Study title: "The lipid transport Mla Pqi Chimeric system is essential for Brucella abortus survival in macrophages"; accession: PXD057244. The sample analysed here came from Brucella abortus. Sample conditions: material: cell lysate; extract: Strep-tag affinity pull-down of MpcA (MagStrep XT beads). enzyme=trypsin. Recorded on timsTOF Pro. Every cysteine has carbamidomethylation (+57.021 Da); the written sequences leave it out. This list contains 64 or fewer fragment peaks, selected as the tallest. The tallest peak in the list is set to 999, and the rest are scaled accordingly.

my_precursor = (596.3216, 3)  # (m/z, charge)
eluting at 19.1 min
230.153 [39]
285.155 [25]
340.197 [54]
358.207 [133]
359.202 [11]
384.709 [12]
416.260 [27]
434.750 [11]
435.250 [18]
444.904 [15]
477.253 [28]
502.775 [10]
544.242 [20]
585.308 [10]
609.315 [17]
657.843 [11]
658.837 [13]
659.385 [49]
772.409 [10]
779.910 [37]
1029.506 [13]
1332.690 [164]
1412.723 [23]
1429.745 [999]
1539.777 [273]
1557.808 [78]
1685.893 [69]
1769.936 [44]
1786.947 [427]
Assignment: TKQPPAYDQVKDQIR, 99%
Calculated monoisotopic mass: 1785.9373 Da; Precursor error: +3.1 ppm; Source protein: Parvulin-like PPIase (BruAb1_1919, Q57AV6); Species: Brucella abortus; Neutral mass: 1785.943 Da
Fragment annotation:
m/z 416.260: y3
m/z 659.385: y5
m/z 1332.690: y11
m/z 1429.745: y12
m/z 477.253: y12³⁺
m/z 1557.808: y13
m/z 1685.893: y14
m/z 230.153: b2
m/z 358.207: b3
m/z 1029.506: b9
m/z 434.750: y7-H2O²⁺
m/z 435.250: y7-NH3²⁺
m/z 609.315: y10-H2O²⁺
m/z 657.843: y11-H2O²⁺
m/z 1412.723: y12-NH3
m/z 1539.777: y13-H2O
m/z 340.197: b3-H2O
m/z 384.709: b7-H2O²⁺
m/z 1786.947: parent
m/z 544.242: internal-PPAYD